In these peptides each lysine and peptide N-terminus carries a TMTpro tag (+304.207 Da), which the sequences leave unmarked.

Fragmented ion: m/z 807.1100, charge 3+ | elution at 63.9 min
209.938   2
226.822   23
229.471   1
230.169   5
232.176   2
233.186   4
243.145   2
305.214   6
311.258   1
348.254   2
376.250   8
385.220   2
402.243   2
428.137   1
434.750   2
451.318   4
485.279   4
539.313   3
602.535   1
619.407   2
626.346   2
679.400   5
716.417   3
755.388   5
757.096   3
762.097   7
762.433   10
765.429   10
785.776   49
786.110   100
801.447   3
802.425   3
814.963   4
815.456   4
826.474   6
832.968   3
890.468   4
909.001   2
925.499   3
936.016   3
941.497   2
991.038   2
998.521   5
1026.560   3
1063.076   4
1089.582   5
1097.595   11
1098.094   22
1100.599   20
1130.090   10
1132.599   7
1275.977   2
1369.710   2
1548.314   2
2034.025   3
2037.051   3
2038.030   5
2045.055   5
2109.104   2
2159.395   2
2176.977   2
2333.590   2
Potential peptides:
#1 AYSEAVKGDVLEM(ox)NIR | good
Modifications: oxidation on M13 | Molecular formula: C93[13C]14H177N23[15N]4O33S | Share of listed intensity explained: 54% | Bond coverage: 10 of 15 | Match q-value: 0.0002 | Residues whose order the peaks leave open: A5-V6, G8-D9, L11-E12, N14-R16
What each peak is:
402.243 y3
890.468 y7
832.968 y12(2+)
376.250 b1
539.313 b2
626.346 b3
755.388 b4
925.499 b6
679.400 b7(2+)
765.429 b9(2+)
814.963 b10(2+)
936.016 b12(2+)
385.220 y3-17
485.279 y4-64
826.474 y7-64
941.497 y8-64
998.521 y9-64
348.254 a1
785.776 precursor-64(3+)
801.447 precursor-17(3+)
305.214 intact tag
786.110 precursor-64(3+) M+1

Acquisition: Digestion: trypsin. Instrument used: Orbitrap Fusion Lumos.